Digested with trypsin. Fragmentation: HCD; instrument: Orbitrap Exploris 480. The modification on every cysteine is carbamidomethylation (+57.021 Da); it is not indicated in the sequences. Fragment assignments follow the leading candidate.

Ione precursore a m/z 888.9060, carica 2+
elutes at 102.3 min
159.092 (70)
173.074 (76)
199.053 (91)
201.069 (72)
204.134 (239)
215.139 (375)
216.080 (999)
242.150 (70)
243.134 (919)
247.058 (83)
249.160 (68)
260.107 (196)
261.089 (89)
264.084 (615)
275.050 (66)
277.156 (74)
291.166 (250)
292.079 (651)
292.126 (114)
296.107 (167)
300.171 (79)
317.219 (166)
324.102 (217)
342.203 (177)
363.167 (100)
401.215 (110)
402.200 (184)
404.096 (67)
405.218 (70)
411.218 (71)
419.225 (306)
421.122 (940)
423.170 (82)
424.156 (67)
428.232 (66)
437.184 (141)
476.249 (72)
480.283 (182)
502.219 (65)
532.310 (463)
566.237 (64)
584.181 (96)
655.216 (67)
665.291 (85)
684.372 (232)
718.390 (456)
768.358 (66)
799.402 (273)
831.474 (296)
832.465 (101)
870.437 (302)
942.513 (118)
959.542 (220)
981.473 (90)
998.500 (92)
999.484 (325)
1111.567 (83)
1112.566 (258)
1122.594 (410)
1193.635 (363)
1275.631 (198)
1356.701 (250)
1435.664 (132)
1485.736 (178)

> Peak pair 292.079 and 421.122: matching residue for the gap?
The gap is 129.043, which matches glutamate (E), residue mass 129.043.

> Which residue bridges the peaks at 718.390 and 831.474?
The gap amounts to 113.084; the matching residue is leucine or isoleucine (L/I) at residue mass 113.084.

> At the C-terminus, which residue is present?
That is lysine (K).

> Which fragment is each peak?
159.092 imm. W | 242.150 int(QL) | 261.089 int(ME) | 264.084 a2 | 291.166 y3 | 292.079 b2 | 300.171 int(LW) | 363.167 int(AYQ) | 401.215 y4-H2O | 402.200 y4-NH3 | 419.225 y4 | 421.122 b3 | 424.156 int(MEY) | 428.232 int(QLW) | 476.249 int(AYQL) | 532.310 y5 | 584.181 b4 | 718.390 y6 | 831.474 y7 | 942.513 y8-NH3 | 1122.594 y9 | 1193.635 y10 | 1356.701 y11 | 1485.736 y12

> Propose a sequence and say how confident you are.
  CMEYAYQLWLQGSK (near certain, 99%)

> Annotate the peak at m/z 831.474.
That's y7 at m/z 831.474, in other words the last 7 residues (LWLQGSK), charge 1+.

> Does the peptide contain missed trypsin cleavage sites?
No.

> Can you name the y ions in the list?
y3, y4, y5, y6, y7, y9, y10, y11 and y12.